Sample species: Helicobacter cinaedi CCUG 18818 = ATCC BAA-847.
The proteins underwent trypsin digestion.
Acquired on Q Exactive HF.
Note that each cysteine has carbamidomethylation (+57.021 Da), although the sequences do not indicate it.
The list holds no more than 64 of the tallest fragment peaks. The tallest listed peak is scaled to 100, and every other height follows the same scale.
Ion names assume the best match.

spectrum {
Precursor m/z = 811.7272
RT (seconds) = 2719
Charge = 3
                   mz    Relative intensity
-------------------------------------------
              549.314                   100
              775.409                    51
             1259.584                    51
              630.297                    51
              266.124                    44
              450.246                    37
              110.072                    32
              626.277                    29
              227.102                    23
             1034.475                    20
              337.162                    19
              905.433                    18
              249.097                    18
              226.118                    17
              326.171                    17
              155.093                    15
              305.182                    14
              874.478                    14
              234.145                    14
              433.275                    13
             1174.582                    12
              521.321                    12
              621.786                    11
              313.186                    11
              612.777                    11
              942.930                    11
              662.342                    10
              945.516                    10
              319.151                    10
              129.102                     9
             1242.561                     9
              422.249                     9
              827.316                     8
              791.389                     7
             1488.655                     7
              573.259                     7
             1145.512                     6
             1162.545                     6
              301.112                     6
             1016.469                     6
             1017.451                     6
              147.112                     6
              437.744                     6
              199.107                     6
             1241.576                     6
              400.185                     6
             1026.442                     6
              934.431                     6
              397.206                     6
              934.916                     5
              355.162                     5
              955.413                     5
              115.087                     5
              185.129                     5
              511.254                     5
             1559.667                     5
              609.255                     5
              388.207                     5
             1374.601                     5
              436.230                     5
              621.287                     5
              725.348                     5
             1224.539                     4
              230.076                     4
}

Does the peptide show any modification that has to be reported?
No.

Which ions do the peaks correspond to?
549.314 is b5 | 775.409 is b7 | 1259.584 is y11 | 630.297 is y11^2+ | 266.124 is b2 | 450.246 is b4 | 110.072 is H immonium | 626.277 is internal PEVAND | 227.102 is internal PE | 1034.475 is y9 | 337.162 is b3 | 905.433 is y8 | 249.097 is b2-NH3 | 226.118 is internal PQ | 326.171 is internal VPE | 305.182 is y3 | 874.478 is b8 | 234.145 is y2 | 433.275 is y4 | 1174.582 is b11 | 521.321 is a5 | 621.786 is y11-NH3^2+ | 313.186 is internal QAI | 942.930 is y17^2+ | 662.342 is y6 | 945.516 is b9 | 319.151 is b3-H2O | 129.102 is y1-H2O | 1242.561 is y11-NH3 | 422.249 is a4 | 791.389 is y7 | 1488.655 is y13 | 573.259 is y10-NH3^2+ | 1145.512 is y10-NH3 | 301.112 is internal AND | 1016.469 is y9-H2O | 1017.451 is y9-NH3 | 147.112 is y1 | 437.744 is b8^2+ | 199.107 is internal PE-CO | 1241.576 is y11-H2O | 400.185 is internal VAND | 934.431 is b17-H2O^2+ | 397.206 is internal PEVA | 934.916 is b17-NH3^2+ | 355.162 is internal PQE | 185.129 is internal AI | 511.254 is internal PEVAN | 388.207 is b7^2+ | 1374.601 is y12 | 621.287 is y11-H2O^2+ | 230.076 is internal ND

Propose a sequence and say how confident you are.
* HQAIVPEVANDPQENENDKASK [firm, 99%]

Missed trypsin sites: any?
Missed sites: 1, after K19.

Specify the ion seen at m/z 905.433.
The m/z 905.433 peak is y8, meaning the last 8 residues (NENDKASK), charge 1+.

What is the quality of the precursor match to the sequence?
That is an error of +1.2 ppm, since the calculated m/z is 811.7262.